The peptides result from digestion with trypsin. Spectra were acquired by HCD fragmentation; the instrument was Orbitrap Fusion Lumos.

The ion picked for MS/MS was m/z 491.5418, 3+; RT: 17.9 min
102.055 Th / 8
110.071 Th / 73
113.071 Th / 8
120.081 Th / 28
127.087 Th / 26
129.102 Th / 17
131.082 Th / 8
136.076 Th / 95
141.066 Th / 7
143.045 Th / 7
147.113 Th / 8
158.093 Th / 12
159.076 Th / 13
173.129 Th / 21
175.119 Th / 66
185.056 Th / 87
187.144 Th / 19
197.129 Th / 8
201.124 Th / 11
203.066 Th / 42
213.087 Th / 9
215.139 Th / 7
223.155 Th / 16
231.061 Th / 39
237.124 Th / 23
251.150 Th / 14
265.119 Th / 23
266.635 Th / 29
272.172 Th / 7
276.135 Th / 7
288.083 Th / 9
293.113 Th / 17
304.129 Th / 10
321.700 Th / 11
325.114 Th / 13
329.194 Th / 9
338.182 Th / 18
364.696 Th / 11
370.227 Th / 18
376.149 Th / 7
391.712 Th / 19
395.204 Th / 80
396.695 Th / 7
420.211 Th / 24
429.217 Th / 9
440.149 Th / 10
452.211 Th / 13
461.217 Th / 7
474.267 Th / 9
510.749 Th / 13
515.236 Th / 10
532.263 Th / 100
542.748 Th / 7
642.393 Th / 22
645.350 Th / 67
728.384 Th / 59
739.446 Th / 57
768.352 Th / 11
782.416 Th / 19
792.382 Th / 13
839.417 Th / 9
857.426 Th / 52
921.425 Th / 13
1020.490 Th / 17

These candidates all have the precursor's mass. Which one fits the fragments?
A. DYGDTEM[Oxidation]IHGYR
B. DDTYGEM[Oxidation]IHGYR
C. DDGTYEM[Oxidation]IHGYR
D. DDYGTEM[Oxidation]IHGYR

Choice C (DDGTYEM[Oxidation]IHGYR). Matched fragment ions of the b and y series: 10 for A, 11 for B, 13 for C and 11 for D.

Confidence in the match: high
Identified fragments: 102.055 is immonium E, 110.071 is immonium H, 131.082 is internal GT-CO, 136.076 is immonium Y, 141.066 is internal GT-H2O, 158.093 is y1-NH3, 159.076 is internal GT, 175.119 is y1, 203.066 is a2, 223.155 is internal IH-CO, 231.061 is b2, 237.124 is internal TY-CO, 251.150 is internal IH, 265.119 is internal TY, 266.635 is y4 2+, 288.083 is b3, 293.113 is internal YE, 338.182 is y2, 364.696 is y6-CH4SO 2+, 395.204 is y3, 396.695 is y6 2+, 429.217 is y7-CH4SO 2+, 440.149 is internal YEM[Oxidation], 452.211 is y7-H2O 2+, 461.217 is y7 2+, 510.749 is y8-CH4SO 2+, 515.236 is y4-NH3, 532.263 is y4, 542.748 is y8 2+, 645.350 is y5, 728.384 is y6-CH4SO, 792.382 is y6, 857.426 is y7-CH4SO, 921.425 is y7, 1020.490 is y8-CH4SO